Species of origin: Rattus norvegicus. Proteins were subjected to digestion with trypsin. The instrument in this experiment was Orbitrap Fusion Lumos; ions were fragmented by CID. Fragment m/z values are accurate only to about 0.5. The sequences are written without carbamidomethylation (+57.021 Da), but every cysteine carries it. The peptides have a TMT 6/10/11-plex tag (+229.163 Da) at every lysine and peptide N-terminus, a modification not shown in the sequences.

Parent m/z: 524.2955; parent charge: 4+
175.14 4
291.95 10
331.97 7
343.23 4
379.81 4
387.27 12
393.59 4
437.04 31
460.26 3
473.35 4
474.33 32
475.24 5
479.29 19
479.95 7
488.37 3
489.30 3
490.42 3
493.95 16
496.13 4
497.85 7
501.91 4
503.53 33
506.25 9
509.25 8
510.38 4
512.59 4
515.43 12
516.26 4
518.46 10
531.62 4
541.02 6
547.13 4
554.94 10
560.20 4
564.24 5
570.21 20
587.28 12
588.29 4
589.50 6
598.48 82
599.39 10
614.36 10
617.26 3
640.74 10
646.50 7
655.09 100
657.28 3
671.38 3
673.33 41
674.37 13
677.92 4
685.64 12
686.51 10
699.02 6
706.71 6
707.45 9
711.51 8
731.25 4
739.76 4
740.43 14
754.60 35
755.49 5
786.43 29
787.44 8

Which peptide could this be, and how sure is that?
LLCGLLSDRLHISPDR
Match probability: 99%
Close rivals: none

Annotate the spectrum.
y1 175.14, b1 343.23, y3 387.27, y11^3 437.04, y4 474.33, y4 M+1 475.24, b7^2 or y13^3 493.95, b11^3 503.53, y9^2 554.94, b13^3 or y5-17 570.21, y5 587.28, y10^2 598.48, b15^3 640.74, y11^2 655.09, b4 673.33, b4 M+1 674.37, y12^2 711.51, b11^2 754.60, b5 786.43, b5 M+1 787.44

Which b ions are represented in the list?
b1, b4, b5, b11 and b15.

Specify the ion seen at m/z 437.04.
m/z 437.04 is labelled y11^3, which refers to the last 11 residues (LSDRLHISPDR), charge 3+.